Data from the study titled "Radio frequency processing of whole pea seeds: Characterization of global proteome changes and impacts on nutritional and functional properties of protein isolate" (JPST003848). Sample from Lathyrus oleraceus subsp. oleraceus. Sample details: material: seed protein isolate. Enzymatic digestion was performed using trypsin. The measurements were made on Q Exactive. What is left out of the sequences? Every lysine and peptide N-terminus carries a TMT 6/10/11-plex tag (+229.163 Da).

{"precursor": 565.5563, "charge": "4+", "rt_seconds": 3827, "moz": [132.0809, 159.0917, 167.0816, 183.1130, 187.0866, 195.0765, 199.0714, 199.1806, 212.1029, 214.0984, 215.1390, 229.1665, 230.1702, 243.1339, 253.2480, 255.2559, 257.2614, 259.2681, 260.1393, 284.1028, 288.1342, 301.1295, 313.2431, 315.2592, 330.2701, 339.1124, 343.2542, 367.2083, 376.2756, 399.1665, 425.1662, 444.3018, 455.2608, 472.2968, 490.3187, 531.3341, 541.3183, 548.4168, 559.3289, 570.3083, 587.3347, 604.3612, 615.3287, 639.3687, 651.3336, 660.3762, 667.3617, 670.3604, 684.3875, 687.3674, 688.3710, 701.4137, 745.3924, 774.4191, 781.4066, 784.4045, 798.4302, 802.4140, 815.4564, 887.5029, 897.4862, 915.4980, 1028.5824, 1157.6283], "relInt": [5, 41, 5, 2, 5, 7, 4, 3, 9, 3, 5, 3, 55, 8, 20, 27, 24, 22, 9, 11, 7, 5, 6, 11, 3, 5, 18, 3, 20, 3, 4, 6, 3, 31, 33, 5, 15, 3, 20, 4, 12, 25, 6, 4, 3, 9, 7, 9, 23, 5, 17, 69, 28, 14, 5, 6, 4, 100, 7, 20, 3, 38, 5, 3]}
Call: IESEGGLIETWNPNNK
Estimated confidence: 99%
Mods: only the fixed ones
Monoisotopic mass: 2258.1949 Da
Bond coverage: 14 of 15
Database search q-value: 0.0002
Observed mass: 2258.196 Da
Order not shown by the fragments: T10-W11
Labelled peaks: {"159.0917": "immonium W", "212.1029": "int NP", "215.1390": "int IE-CO", "230.1702": "cleaved tag", "243.1339": "int IE", "260.1393": "int TW-CO", "288.1342": "int TW", "301.1295": "int WN", "315.2592": "a1", "343.2542": "b1", "376.2756": "y1", "444.3018": "a2", "472.2968": "b2", "490.3187": "y2", "531.3341": "a3", "541.3183": "b3-H2O", "559.3289": "b3", "587.3347": "y3-NH3", "604.3612": "y3", "660.3762": "a4", "670.3604": "b4-H2O", "684.3875": "y4-NH3", "688.3710": "b4", "701.4137": "y4", "745.3924": "b5", "774.4191": "a6", "784.4045": "b6-H2O", "798.4302": "y5-NH3", "802.4140": "b6", "815.4564": "y5", "887.5029": "a7", "897.4862": "b7-H2O", "915.4980": "b7", "1028.5824": "b8", "1157.6283": "b9"}